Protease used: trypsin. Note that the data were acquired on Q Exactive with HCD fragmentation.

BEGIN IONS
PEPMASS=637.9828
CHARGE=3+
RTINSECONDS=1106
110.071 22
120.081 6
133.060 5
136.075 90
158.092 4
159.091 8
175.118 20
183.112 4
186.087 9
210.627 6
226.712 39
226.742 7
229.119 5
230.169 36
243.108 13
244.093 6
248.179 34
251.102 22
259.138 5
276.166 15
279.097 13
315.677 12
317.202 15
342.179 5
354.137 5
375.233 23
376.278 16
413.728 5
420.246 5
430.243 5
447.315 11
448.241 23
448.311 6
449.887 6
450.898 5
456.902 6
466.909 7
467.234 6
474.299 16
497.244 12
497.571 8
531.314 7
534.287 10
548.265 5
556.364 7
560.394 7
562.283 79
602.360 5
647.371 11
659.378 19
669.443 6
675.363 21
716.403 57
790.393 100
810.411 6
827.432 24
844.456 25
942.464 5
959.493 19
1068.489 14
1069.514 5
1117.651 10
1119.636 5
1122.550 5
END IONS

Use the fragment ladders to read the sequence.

The precursor, m/z 637.9828 with charge state 3+, has neutral mass 1910.927 Da.

y ladder from the C-terminus, baseline water + proton = 19.018:
y1 175.118: +156.100 = R
y2 276.166: +101.048 = T
y3 375.233: +99.067 = V
y4 474.299: +99.066 = V
y5 602.360: +128.061 = Q
y6 659.378: +57.018 = G
y7 716.403: +57.025 = G
y8 844.456: +128.053 = Q
y9 959.493: +115.037 = D
y10 1122.550: +163.057 = Y
Spacing between the final y ion and MH+: 789.38 = unidentified residues

b series | from N-terminus | start H+ (1.007):
b1 317.202: +316.195 = S with the terminal +229.16
b2 448.241: +131.039 = M
b3 562.283: +114.042 = N
b4 675.363: +113.080 = L/I
b5 790.393: +115.030 = D
b7 1068.489: +278.096 = perhaps D + Y, or F + M (order unknown)

Spectrum assigned to [TMT6plex]-SMNIDYDQGGQVVTR (calc. 1910.936 Da). These steps cannot tell L from I.

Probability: 0.99
Ions assigned: 136.075 [imm Y]; 158.092 [y1-NH3]; 175.118 [y1]; 186.087 [internal-QG]; 229.119 [internal-ID]; 230.169 [tag ion]; 243.108 [internal-QGG]; 244.093 [internal-DQ]; 251.102 [internal-DY-CO]; 259.138 [y2-NH3]; 276.166 [y2]; 279.097 [internal-DY]; 317.202 [b1]; 342.179 [internal-GGQV]; 375.233 [y3]; 413.728 [y8-H2O^2]; 420.246 [a2]; 448.241 [b2]; 450.898 [y12^3]; 474.299 [y4]; 534.287 [a3]; 562.283 [b3]; 602.360 [y5]; 647.371 [a4]; 659.378 [y6]; 675.363 [b4]; 716.403 [y7]; 790.393 [b5]; 827.432 [y8-NH3]; 844.456 [y8]; 942.464 [y9-NH3]; 959.493 [y9]; 1068.489 [b7]; 1122.550 [y10]